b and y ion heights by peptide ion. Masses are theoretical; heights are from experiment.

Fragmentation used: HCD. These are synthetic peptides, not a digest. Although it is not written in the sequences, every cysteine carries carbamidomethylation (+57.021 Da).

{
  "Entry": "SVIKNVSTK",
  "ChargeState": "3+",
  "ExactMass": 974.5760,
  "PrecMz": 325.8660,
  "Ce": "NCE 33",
  "mzs": [147.113, 335.193, 548.304, 676.399, 248.160, 434.261, 187.108, 338.703, 542.330, 395.245],
  "intensities": [100, 94, 89, 67, 42, 33, 28, 17, 9, 6],
  "ann": ["y_1", "y_3", "y_5", "y_6", "y_2", "y_4", "b_2", "y_6(2+)", "b_5", "y_7(2+)"]
}

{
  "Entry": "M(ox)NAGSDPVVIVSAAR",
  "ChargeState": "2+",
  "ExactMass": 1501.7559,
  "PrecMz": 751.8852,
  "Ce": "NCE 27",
  "mzs": [911.567, 1170.648, 262.086, 333.123, 616.378, 404.225, 592.203, 1026.594, 503.294, 1241.685, 715.446, 1113.626, 390.144, 887.393, 175.119, 317.193, 477.176, 1000.477, 1355.728, 456.287, 814.515, 1099.545, 246.156, 788.324, 1257.614],
  "intensities": [100, 66, 52, 43, 31, 28, 28, 25, 23, 23, 19, 16, 8, 7, 6, 5, 5, 5, 5, 4, 4, 4, 3, 3, 3],
  "ann": ["y_9", "y_12", "b_2", "b_3", "y_6", "y_4", "b_6", "y_10", "y_5", "y_13", "y_7", "y_11", "b_4", "b_9", "y_1", "y_3", "b_5", "b_10", "y_14", "y_9(2+)", "y_8", "b_11", "y_2", "b_8", "b_13"]
}

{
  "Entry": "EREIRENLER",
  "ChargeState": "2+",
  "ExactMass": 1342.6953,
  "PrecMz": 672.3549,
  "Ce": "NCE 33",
  "mzs": [175.119, 607.834, 1169.591, 585.299, 660.331, 529.783, 531.289, 684.379, 286.151, 415.194, 520.778, 1040.548, 1058.559, 929.516, 304.162, 417.246, 465.262],
  "intensities": [100, 59, 52, 38, 15, 14, 14, 14, 11, 11, 10, 9, 9, 7, 6, 6, 5],
  "ann": ["y_1", "y_9(2+)", "b_9", "b_9(2+)", "y_5", "y_8(2+)", "y_4", "b_5", "b_2", "b_3", "b_8(2+)", "b_8", "y_8", "y_7", "y_2", "y_3", "y_7(2+)"]
}

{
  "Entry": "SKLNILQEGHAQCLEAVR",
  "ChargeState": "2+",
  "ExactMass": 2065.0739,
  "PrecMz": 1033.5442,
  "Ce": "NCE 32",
  "mzs": [1140.558, 1397.659, 1510.743, 1269.600, 946.477, 175.119, 556.345, 1083.536, 345.224, 216.134, 869.439, 443.261, 747.382, 875.440, 925.981, 329.218, 1623.827, 669.429, 1120.611, 474.267, 587.351, 812.417, 1721.864, 1737.870, 274.187],
  "intensities": [100, 95, 95, 63, 58, 47, 47, 47, 37, 32, 32, 26, 26, 26, 26, 21, 21, 16, 16, 11, 11, 11, 11, 11, 5],
  "ann": ["y_10", "y_12", "y_13", "y_11", "y_8", "y_1", "b_5", "y_9", "y_3", "b_2", "y_15(2+)", "b_4", "y_6", "y_7", "y_16(2+)", "b_3", "y_14", "b_6", "b_10", "y_4", "y_5", "y_14(2+)", "b_15", "y_15", "y_2"]
}

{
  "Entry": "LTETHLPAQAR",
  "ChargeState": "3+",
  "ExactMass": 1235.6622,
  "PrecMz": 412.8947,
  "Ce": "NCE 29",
  "mzs": [542.305, 562.296, 655.389, 582.288, 271.656, 447.251, 396.727, 511.773, 445.252, 215.139, 374.215, 792.448, 175.119, 246.156, 291.648, 893.495],
  "intensities": [100, 35, 17, 14, 12, 12, 11, 7, 6, 5, 4, 4, 3, 2, 2, 2],
  "ann": ["y_5", "y_10(2+)", "y_6", "b_5", "y_5(2+)", "y_8(2+)", "y_7(2+)", "y_9(2+)", "y_4", "b_2", "y_3", "y_7", "y_1", "y_2", "b_5(2+)", "y_8"]
}

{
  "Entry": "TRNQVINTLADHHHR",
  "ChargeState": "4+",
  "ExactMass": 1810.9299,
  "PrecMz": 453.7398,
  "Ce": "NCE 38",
  "mzs": [500.258, 586.296, 599.326, 175.119, 772.360, 312.178, 449.237, 372.199, 293.651, 701.323, 250.632, 885.444, 386.684, 550.771, 443.226, 493.749, 258.156, 351.165, 225.122, 300.167, 712.410, 986.492, 607.313, 826.453, 1100.534],
  "intensities": [100, 50, 49, 38, 33, 31, 31, 22, 18, 17, 12, 12, 11, 11, 10, 8, 5, 5, 4, 4, 4, 4, 3, 2, 1],
  "ann": ["b_4", "y_4", "b_5", "y_1", "y_6", "y_2", "y_3", "b_3", "y_4(2+)", "y_5", "b_4(2+)", "y_7", "y_6(2+)", "y_9(2+)", "y_7(2+)", "y_8(2+)", "b_2", "y_5(2+)", "y_3(2+)", "b_5(2+)", "b_6", "y_8", "y_10(2+)", "b_7", "y_9"]
}

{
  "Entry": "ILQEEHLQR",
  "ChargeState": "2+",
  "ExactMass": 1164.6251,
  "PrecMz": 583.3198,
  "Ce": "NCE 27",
  "mzs": [526.778, 939.464, 470.236, 811.406, 227.175, 682.363, 553.320, 303.178, 355.234, 416.262, 175.119, 1052.548, 750.378, 863.462, 991.521, 484.277, 613.319, 406.206],
  "intensities": [100, 91, 84, 58, 36, 30, 29, 20, 17, 15, 14, 11, 9, 9, 9, 6, 4, 2],
  "ann": ["y_8(2+)", "y_7", "y_7(2+)", "y_6", "b_2", "y_5", "y_4", "y_2", "b_3", "y_3", "y_1", "y_8", "b_6", "b_7", "b_8", "b_4", "b_5", "y_6(2+)"]
}

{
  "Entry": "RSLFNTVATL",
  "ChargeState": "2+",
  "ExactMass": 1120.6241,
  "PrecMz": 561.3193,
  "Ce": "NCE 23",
  "mzs": [889.489, 233.150, 818.452, 495.772, 445.248, 719.383, 409.730, 990.537, 132.102, 304.187, 360.195, 504.303, 618.346, 357.224, 403.255, 765.414],
  "intensities": [100, 73, 66, 38, 32, 24, 22, 20, 18, 18, 10, 7, 5, 4, 3, 2],
  "ann": ["b_8", "y_2", "b_7", "b_9(2+)", "b_8(2+)", "b_6", "b_7(2+)", "b_9", "y_1", "y_3", "b_6(2+)", "y_5", "y_6", "b_3", "y_4", "y_7"]
}

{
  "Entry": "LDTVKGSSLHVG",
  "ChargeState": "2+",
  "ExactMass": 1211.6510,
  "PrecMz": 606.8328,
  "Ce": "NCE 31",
  "mzs": [519.783, 901.499, 569.317, 784.431, 656.336, 550.291, 492.777, 330.166, 883.500, 229.118, 1038.558, 429.234, 442.253],
  "intensities": [100, 38, 30, 25, 24, 23, 21, 20, 14, 11, 8, 7, 4],
  "ann": ["b_10(2+)", "b_9", "b_11(2+)", "y_8", "y_7", "y_11(2+)", "y_10(2+)", "b_3", "y_9", "b_2", "b_10", "b_4", "y_9(2+)"]
}

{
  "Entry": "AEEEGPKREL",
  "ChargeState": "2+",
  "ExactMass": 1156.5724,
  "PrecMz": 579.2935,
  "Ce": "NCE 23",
  "mzs": [479.254, 699.415, 414.732, 513.746, 201.087, 642.393, 957.500, 828.457, 459.172, 543.775, 417.246, 350.211, 330.130, 449.225],
  "intensities": [100, 50, 41, 32, 27, 25, 25, 24, 23, 17, 16, 14, 10, 9],
  "ann": ["y_8(2+)", "y_6", "y_7(2+)", "b_9(2+)", "b_2", "y_5", "y_8", "y_7", "b_4", "y_9(2+)", "y_3", "y_6(2+)", "b_3", "b_8(2+)"]
}

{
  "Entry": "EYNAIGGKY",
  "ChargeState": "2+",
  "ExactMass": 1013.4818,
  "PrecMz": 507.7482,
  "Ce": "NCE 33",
  "mzs": [424.219, 537.303, 722.383, 182.081, 608.340, 310.176, 367.198, 293.113, 407.156, 478.193, 417.211],
  "intensities": [100, 45, 32, 25, 22, 21, 15, 11, 10, 10, 4],
  "ann": ["y_4", "y_5", "y_7", "y_1", "y_6", "y_2", "y_3", "b_2", "b_3", "b_4", "b_8(2+)"]
}

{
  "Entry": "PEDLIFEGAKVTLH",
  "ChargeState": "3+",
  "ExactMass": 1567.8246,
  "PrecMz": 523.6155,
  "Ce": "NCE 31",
  "mzs": [156.077, 671.872, 342.130, 455.214, 736.393, 227.103, 501.274, 725.430, 363.219, 568.298, 1001.541, 557.816, 469.277, 854.473, 370.208, 597.372, 614.358, 715.366, 269.161, 427.740, 299.190, 668.409, 1114.625, 334.708, 600.319, 650.843, 901.430, 972.467, 844.409],
  "intensities": [100, 40, 34, 33, 32, 31, 31, 29, 27, 25, 25, 24, 18, 17, 11, 11, 11, 10, 9, 8, 7, 6, 4, 3, 3, 3, 3, 3, 2],
  "ann": ["y_1", "y_12(2+)", "b_3", "b_4", "y_13(2+)", "b_2", "y_9(2+)", "y_7", "y_7(2+)", "b_5", "y_9", "y_10(2+)", "y_4", "y_8", "y_3", "y_5", "y_11(2+)", "b_6", "y_2", "y_8(2+)", "y_5(2+)", "y_6", "y_10", "y_6(2+)", "b_11(2+)", "b_12(2+)", "b_8", "b_9", "b_7"]
}

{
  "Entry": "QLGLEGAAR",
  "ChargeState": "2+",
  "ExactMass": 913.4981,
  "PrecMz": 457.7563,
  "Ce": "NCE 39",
  "mzs": [673.363, 374.215, 503.257, 175.119, 786.447, 616.341, 246.156, 242.150, 317.193, 299.171],
  "intensities": [100, 77, 65, 35, 13, 12, 7, 6, 5, 4],
  "ann": ["y_7", "y_4", "y_5", "y_1", "y_8", "y_6", "y_2", "b_2", "y_3", "b_3"]
}